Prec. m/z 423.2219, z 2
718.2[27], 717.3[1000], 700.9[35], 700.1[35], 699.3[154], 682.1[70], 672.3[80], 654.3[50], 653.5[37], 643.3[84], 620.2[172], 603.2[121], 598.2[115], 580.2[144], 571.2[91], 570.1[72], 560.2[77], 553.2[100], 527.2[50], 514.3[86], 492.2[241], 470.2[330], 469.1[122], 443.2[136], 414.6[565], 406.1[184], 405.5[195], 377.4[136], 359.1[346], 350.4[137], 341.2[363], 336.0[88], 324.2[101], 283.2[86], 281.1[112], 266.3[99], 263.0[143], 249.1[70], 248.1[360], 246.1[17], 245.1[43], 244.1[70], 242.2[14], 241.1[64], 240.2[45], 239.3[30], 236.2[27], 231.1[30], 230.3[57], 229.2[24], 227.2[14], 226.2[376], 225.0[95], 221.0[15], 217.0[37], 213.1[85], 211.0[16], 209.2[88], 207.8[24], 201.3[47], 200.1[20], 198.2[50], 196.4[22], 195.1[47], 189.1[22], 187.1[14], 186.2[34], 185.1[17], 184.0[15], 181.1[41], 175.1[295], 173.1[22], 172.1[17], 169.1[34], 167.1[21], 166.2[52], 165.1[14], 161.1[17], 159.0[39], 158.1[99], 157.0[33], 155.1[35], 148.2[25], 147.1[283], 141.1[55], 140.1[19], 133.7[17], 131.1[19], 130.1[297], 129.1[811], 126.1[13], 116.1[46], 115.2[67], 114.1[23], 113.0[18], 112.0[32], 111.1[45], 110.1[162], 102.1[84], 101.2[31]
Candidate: KPQDETK
Posterior probability: 99%
Modifications: none | Calculated mass: 844.4290 Da | Mass error: +0.2 ppm | Observed mass: 844.429 Da | Residues the ladder does not order: none
Assignments:
147.1	y1+
248.1	y2+
492.2	y4+
620.2	y5+
717.3	y6+
226.2	b2+
469.1	b4+
598.2	b5+
699.3	b6+
129.1	y1-H2O+
603.2	y5-NH3+
209.2	b2-NH3+
580.2	b5-H2O+
101.2	a1+
198.2	a2+
359.1	y6++ or y3-H2O+
414.6	precursor-H2O++
700.1	b6+ M+1
718.2	y6+ M+1

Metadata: The data also support Vero E6 genome annotation and spectral libraries for DIA and PRM assays of viral proteins. The proteins had been digested by trypsin. Acquisition instrument: Orbitrap Fusion Lumos. Low-resolution MS/MS; allow 0.5 m/z on fragment masses.